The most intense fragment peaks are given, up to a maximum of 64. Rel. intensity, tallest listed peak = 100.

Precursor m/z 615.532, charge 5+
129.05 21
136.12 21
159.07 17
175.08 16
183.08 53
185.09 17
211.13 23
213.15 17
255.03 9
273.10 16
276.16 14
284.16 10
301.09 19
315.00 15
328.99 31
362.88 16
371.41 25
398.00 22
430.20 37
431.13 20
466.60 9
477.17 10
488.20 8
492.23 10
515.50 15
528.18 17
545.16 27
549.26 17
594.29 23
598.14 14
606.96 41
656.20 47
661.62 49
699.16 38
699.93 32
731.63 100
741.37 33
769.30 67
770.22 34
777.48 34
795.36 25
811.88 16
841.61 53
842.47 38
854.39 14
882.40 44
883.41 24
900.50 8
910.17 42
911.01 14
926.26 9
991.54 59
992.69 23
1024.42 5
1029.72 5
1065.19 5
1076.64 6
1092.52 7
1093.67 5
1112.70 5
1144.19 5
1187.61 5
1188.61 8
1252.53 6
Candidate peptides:
1. LREEQLLPIYHQVAVRFADLHDTPGR (99%)
Explained intensity: 59%
Backbone bonds with an ion: 14 of 25
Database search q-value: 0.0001
What each peak is:
731.63 y19+++
769.30 b6
991.54 y17++
841.61 y15++
661.62 y17+++
656.20 b5
882.40 b7
910.17 y16++
606.96 y16+++
699.16 y18+++
430.20 y4
777.48 y14++
770.22 b6 isotope
741.37 a6
328.99 y3
545.16 y5
795.36 y7
883.41 b7 isotope
528.18 b4
175.08 y1
273.10 y5++
854.39 a7
1092.52 b9
1187.61 b20-H2O++
1093.67 b9 isotope
1144.19 y20-H2O++

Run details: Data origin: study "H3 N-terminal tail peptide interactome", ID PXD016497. Sample from Xenopus laevis. Sample details: material: egg extract; extract: biotinylated H3.3 N-terminal tail peptide pull-down, streptavidin beads. Proteins were proteolysed with trypsin. Spectra from Orbitrap Fusion, fragmentation method HCD. Low-resolution MS/MS; allow 0.5 m/z on fragment masses.